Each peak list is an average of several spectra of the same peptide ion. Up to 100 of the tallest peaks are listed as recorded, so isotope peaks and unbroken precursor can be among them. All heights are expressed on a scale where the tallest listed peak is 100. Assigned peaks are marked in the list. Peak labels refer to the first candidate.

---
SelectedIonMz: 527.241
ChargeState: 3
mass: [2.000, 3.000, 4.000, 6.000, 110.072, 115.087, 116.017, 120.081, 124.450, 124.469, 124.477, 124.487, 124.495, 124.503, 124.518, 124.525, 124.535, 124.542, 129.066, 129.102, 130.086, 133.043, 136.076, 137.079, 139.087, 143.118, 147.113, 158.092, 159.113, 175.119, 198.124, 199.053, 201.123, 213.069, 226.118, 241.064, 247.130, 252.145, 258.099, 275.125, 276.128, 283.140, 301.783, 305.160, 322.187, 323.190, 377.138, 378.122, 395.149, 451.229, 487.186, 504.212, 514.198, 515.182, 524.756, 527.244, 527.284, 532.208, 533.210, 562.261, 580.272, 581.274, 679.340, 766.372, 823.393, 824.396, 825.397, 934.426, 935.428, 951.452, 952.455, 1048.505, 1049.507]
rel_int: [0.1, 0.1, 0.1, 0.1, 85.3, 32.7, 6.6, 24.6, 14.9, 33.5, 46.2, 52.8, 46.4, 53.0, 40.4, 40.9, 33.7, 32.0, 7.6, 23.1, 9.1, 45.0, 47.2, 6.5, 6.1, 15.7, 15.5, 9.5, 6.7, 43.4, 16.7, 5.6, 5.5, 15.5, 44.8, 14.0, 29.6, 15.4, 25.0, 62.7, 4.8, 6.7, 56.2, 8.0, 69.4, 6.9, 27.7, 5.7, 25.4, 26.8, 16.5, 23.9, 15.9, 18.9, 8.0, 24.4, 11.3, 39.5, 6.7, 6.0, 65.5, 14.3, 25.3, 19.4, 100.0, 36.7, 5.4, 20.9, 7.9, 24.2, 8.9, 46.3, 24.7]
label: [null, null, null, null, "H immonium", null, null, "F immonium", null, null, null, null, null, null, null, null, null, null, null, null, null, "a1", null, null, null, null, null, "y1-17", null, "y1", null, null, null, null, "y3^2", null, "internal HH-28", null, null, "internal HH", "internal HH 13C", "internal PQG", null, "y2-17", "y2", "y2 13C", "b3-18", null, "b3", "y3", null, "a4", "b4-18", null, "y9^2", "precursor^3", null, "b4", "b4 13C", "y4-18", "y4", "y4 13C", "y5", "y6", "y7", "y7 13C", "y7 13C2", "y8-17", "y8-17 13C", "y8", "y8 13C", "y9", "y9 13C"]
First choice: C(cam)PHHPQGSVEEFR
Est. probability: 99%
Modifications: carbamidomethylation on C1 | Theoretical neutral mass: 1578.6998 Da | Matched intensity: 57% | Protein: D-glycero-beta-D-manno-heptose-1,7-bisphosphate 7-phosphatase (gmhB, P63228) | Protein positions: 92-104 | Stretches of unproven order: C1-H3

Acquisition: Taxon: Escherichia coli. The peptide ions were fragmented by HCD.